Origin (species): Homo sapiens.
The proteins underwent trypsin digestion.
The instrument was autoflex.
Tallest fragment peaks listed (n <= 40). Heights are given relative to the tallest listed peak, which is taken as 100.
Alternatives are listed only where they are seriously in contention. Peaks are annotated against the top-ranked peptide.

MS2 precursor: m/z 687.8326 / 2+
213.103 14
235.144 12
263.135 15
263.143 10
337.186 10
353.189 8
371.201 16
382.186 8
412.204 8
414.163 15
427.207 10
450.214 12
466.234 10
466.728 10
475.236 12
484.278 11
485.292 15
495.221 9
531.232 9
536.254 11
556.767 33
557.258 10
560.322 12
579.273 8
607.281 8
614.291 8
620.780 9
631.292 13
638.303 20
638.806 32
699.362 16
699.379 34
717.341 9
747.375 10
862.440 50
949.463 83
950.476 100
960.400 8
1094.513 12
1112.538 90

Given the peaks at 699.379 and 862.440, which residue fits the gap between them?
Measured gap 163.061 versus residue mass 163.063: a match to tyrosine (Y).

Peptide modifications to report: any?
No, nothing to report.

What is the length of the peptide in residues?
Number of residues: 11.

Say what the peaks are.
- a2, 235.144
- b2, 263.135
- y3-H2O, 353.189
- y3, 371.201
- int(YYS), 414.163
- y8-H2O^2, 466.234
- y8-NH3^2, 466.728
- y8^2, 475.236
- y4, 484.278
- b4-H2O, 495.221
- y9^2, 556.767
- y10^2, 638.303
- y6, 699.379
- y7, 862.440
- y8, 949.463
- y9-H2O, 1094.513
- y9, 1112.538

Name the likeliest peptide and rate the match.
- VYYSYSQISHK (0.99)

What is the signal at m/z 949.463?
m/z 949.463 is assigned as y8, that is, the last 8 residues (SYSQISHK), charge 1+.

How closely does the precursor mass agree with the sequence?
The theoretical value, m/z 687.8381, yields a relative error of -7.9 ppm.

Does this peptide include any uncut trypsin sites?
None present.

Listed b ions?
b2.